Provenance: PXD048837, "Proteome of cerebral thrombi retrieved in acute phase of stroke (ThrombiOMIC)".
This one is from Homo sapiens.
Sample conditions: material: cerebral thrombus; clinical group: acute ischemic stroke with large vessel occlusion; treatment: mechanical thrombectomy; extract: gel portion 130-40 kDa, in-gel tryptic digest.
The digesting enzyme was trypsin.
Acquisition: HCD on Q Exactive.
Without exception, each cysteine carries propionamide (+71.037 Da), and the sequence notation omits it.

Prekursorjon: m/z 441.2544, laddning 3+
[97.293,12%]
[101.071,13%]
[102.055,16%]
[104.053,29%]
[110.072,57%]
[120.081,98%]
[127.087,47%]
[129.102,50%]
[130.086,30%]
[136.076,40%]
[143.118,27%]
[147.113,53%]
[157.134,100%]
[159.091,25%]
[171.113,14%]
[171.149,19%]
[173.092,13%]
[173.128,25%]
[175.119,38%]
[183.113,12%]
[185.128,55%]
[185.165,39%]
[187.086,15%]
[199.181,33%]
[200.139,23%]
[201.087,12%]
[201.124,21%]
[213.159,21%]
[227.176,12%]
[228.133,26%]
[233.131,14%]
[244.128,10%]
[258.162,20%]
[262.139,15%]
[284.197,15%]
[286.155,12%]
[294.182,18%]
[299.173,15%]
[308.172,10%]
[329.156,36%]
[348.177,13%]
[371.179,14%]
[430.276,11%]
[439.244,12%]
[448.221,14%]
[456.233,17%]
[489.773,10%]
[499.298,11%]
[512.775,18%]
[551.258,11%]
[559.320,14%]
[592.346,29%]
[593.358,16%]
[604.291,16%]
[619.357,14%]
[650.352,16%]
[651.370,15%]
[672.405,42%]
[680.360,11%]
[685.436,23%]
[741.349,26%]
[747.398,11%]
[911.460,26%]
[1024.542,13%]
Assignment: LAILGIHNEVS(fo)K
Probability correct: 90%
Modified residues: formylation on S11; Chemical formula: C59H100N16O18; Calculated monoisotopic mass: 1320.7402 Da; Precursor mass error: +0.9 ppm; Share of listed intensity explained: 35%; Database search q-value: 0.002; From protein: Alpha-actinin-1 (ACTN1, P12814); Residues whose order the peaks leave open: L1-A2, G5-I6, N8-V10
Ion assignments:
157.134	a2
110.072	imm. H
185.128	b2
147.113	y1
129.102	y1-H2O
130.086	y1-NH3
741.349	y6
911.460	y8
512.775	y9^2
456.233	y8^2
102.055	imm. E
604.291	y5
262.139	y2
284.197	internal ILG
371.179	y6^2
1024.542	y9
244.128	y2-H2O
308.172	internal GIH